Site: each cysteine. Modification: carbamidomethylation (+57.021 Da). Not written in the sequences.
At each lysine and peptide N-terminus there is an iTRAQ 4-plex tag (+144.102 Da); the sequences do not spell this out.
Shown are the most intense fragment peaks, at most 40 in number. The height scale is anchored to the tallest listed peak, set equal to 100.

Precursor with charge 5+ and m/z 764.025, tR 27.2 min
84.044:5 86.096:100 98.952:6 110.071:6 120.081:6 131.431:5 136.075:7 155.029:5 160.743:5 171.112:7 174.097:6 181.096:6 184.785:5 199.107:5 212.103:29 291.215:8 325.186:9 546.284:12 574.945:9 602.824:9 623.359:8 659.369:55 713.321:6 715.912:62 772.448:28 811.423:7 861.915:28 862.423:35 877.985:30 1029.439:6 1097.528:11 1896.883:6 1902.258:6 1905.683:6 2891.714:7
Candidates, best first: {"DISPQAPTHILIIPNILIPTVNDVSAEHEQALGR": "60%"}
Precursor neutral mass: 3815.089 Da
Fragment annotation: 1097.528 y(10), 861.915 y(16) 2+, 574.945 y(16) 3+, 546.284 b(9) 2+, 602.824 b(10) 2+ +I, 659.369 b(11) 2+ +L, 715.912 b(12) 2+ +I, 772.448 b(13) 2+ +I, 877.985 b(15) 2+ +PN, 171.112 internal LG, 181.096 internal PT-H2O, 199.107 internal PT, 212.103 internal PN, 325.186 internal IPN, 84.044 imm(E-H2O), 86.096 imm(L/I), 110.071 imm(H), 862.423 y(16) 2+ iso1

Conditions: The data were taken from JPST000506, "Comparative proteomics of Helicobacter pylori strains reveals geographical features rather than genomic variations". The sample: organism: Helicobacter pylori. Proteins were subjected to digestion with trypsin.